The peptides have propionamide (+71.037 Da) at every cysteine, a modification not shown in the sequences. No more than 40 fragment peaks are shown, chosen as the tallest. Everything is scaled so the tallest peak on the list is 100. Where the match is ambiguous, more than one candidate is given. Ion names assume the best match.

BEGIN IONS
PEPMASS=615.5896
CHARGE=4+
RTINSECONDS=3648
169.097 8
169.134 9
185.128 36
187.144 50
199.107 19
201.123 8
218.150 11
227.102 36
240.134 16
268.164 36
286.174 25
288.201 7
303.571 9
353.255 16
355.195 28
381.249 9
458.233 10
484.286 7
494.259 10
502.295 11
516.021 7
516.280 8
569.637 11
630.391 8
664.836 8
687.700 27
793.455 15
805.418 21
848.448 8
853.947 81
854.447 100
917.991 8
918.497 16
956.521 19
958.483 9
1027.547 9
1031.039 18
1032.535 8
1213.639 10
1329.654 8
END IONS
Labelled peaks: 218.150 -> y2 +AK | 502.295 -> y5 +ANV | 630.391 -> y6 +K | 793.455 -> y7 +Y | 956.521 -> y8 +Y | 1027.547 -> y9 +A | 1213.639 -> y10 +W | 664.836 -> y11(2+) +D | 805.418 -> y14(2+) +PAI | 853.947 -> y15(2+) +P | 569.637 -> y15(3+) | 917.991 -> y16(2+) +K | 1031.039 -> y18(2+) +PE | 687.700 -> y18(3+) | 185.128 -> b2 +LA | 286.174 -> b3 +T | 201.123 -> y2-17 | 268.164 -> b3-18 | 381.249 -> b4-18 | 169.097 -> internal-PA | 199.107 -> internal-PE-28 | 227.102 -> internal-PE | 355.195 -> internal-PEK | 494.259 -> internal-PPAID | 854.447 -> y15(2+) iso1 | 918.497 -> y16(2+) iso1
Plausible peptides:
1) LATLPEKPPAIDWAYYKANVAK, 0.99
PTMs: none; Neutral mass: 2458.329 Da; Stretches of unproven order: L1-A2, P5-E6, P9-I11, A18-V20, A21-K22

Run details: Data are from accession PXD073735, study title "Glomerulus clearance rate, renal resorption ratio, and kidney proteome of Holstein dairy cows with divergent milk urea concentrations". Sample species: Bos taurus. Sample details: strain: German Holstein; material: kidney cortex and medulla; medium: total mixed ration, 15% crude protein. Enzyme used for proteolysis: trypsin. Mass spectrometer: Q Exactive HF.